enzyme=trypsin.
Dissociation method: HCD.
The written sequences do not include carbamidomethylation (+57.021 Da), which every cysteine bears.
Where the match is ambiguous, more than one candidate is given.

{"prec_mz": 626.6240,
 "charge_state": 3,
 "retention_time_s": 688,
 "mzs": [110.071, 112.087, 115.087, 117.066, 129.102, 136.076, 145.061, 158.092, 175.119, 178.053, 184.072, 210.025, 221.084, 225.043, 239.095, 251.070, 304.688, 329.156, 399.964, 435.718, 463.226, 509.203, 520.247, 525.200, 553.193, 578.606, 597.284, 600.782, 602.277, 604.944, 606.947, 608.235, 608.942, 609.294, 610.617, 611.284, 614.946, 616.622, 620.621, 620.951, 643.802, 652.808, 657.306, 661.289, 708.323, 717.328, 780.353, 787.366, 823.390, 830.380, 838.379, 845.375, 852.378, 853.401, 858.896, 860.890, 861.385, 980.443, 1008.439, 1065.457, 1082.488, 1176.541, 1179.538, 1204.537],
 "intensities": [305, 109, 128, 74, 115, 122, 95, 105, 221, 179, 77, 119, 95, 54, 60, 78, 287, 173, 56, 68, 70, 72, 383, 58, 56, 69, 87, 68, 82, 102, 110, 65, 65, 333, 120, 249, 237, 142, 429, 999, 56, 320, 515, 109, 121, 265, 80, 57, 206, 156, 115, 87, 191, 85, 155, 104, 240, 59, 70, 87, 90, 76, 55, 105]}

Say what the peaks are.
175.119 → y1 +R
463.226 → y5
520.247 → y6 +G
657.306 → y7 +H
329.156 → y7++
435.718 → y9++ +GR
609.294 → y12++ +PSY
652.808 → y13++ +S
717.328 → y14++ +Q[Deamidated]
578.606 → y17+++ +GSR
145.061 → b2 +GS
661.289 → b7
845.375 → b9 +PS
1008.439 → b10 +Y
1065.457 → b11 +G
611.284 → b12++ +R
708.323 → b14++ +HG
780.353 → b16++ +SG
852.378 → b18++ +SG
158.092 → y1-NH3
853.401 → y9-NH3
600.782 → y12-NH3++
643.802 → y13-H2O++
830.380 → y16-NH3++
858.896 → y17-NH3++
184.072 → b3-H2O
1204.537 → b12-NH3
602.277 → b12-H2O++
117.066 → a2
980.443 → a10
620.621 → prec-H2O+++
620.951 → prec-NH3+++
110.071 → immonium H
112.087 → immonium R-NH3
136.076 → immonium Y

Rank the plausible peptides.
GSGSRQ[Deamidated]SPSYGRHGSGSGR
Match probability: 99%